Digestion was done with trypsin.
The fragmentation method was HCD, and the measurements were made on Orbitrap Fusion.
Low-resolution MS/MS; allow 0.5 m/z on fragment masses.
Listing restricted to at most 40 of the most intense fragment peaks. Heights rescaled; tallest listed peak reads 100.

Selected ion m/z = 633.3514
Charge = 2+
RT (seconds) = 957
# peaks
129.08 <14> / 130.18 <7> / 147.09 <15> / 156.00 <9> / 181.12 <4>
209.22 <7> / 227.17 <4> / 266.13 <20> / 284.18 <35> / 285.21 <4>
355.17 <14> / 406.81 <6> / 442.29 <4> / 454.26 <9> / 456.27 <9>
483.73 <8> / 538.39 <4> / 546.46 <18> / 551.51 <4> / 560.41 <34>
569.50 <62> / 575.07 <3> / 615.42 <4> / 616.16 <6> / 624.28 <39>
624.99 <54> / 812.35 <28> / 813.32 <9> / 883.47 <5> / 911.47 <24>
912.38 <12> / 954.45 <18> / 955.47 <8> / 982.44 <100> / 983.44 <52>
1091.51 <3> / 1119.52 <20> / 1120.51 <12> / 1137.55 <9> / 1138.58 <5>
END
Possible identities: {"VAERLNEVAHK": 0.99}
Modified residues: none | Elemental formula: C54H92N18O17 | Calculated mass: 1264.6888 Da | Precursor error: -0.4 ppm | Explained intensity: 78% | Bonds covered: 7 of 10 | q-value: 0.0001 | Order not shown by the fragments: V1-E3, N6-E7
Marked peaks:
982.44 b9
569.50 b5
983.44 b9 M+1
624.28 precursor-H2O^2
284.18 y2
560.41 b10^2
812.35 b7
911.47 b8
1119.52 b10
266.13 y2-H2O
954.45 a9
147.09 y1
355.17 y3
129.08 y1-H2O
1120.51 b10 M+1
912.38 b8 M+1
456.27 b4
813.32 b7 M+1
454.26 y4
483.73 y8^2
406.81 b7^2
883.47 a8
1091.51 a10